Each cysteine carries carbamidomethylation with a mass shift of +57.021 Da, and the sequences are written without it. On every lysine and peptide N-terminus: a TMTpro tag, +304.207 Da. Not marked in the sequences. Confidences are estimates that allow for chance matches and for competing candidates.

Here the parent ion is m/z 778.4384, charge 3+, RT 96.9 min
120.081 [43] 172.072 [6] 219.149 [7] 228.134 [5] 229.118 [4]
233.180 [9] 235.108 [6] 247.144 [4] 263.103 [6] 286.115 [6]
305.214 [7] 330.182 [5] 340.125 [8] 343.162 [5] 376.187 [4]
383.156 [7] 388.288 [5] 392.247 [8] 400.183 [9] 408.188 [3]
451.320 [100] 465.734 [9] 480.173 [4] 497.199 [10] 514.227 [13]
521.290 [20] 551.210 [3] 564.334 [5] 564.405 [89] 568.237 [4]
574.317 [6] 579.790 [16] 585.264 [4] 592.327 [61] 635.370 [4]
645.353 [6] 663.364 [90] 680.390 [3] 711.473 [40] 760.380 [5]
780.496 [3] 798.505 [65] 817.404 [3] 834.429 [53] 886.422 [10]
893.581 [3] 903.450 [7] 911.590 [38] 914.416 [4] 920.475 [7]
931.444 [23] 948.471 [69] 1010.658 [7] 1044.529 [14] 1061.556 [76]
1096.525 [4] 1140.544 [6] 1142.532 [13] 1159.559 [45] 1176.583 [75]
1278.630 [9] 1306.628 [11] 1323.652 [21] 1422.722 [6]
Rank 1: SEAANGNLDFVLSFLK, probability 99%
Mods: only the fixed ones; Error: +0.4 ppm; Bond coverage: 14 of 15; Stretches of unproven order: N5-G6
What each peak is:
451.320 → y1
564.405 → y2
711.473 → y3
798.505 → y4
911.590 → y5
1010.658 → y6
392.247 → b1
521.290 → b2
592.327 → b3
663.364 → b4
834.429 → b6
948.471 → b7
1061.556 → b8
1176.583 → b9
1323.652 → b10
1422.722 → b11
780.496 → y4-H2O
893.581 → y5-H2O
574.317 → b3-H2O
645.353 → b4-H2O
760.380 → b5-NH3
817.404 → b6-NH3
931.444 → b7-NH3
1044.529 → b8-NH3
1159.559 → b9-NH3
1306.628 → b10-NH3
564.334 → a3
635.370 → a4
920.475 → a7
172.072 → int NG
219.149 → int FV-CO
228.134 → int NL
229.118 → int LD
235.108 → int SF
247.144 → int FV
263.103 → int DF
286.115 → int NGN
343.162 → int NLD
376.187 → int LDF
400.183 → int GNLD
120.081 → imm F
305.214 → whole tag

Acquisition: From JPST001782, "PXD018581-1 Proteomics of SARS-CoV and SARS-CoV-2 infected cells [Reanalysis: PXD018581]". Conditions of this sample: organism: Homo sapiens; strain: H1299; material: cells. Proteins were digested with trypsin. Instrument | Q Exactive HF-X.